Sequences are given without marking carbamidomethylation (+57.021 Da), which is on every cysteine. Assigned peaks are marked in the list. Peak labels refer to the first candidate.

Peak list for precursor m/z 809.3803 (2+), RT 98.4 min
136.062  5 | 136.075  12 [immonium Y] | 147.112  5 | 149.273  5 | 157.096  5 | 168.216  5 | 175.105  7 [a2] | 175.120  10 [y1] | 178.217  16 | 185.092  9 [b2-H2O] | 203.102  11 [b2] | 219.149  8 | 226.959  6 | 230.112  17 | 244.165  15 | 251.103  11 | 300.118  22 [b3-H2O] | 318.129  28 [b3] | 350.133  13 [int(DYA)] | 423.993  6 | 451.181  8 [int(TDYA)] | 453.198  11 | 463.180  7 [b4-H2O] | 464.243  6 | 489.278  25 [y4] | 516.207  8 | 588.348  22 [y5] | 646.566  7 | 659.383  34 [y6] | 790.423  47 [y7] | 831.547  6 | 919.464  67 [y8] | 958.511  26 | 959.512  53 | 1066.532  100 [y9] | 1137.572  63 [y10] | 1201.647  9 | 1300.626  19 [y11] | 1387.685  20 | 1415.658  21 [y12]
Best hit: TTDYAFEMAVSNIR - 99%
Mods: none; Elemental formula: C70H108N18O24S; Calculated monoisotopic mass: 1616.7505 Da; Share of listed intensity explained: 68%; Bond coverage: 10 of 13; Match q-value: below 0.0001; Protein match: Hydroxyacid-oxoacid transhydrogenase, mitochondrial (ADHFE1, Q8IWW8); Position in protein: 42-55; Species: Homo sapiens; Neutral mass: 1616.746 Da

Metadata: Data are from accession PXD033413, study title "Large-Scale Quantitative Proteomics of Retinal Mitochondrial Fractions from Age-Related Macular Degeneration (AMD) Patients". Sample organism: Homo sapiens. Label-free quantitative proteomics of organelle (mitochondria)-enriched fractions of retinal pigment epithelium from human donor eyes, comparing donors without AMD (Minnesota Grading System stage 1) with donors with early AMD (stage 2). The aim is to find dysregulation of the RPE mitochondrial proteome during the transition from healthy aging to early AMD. Enzyme used for proteolysis: trypsin. Recorded on Orbitrap Fusion Lumos.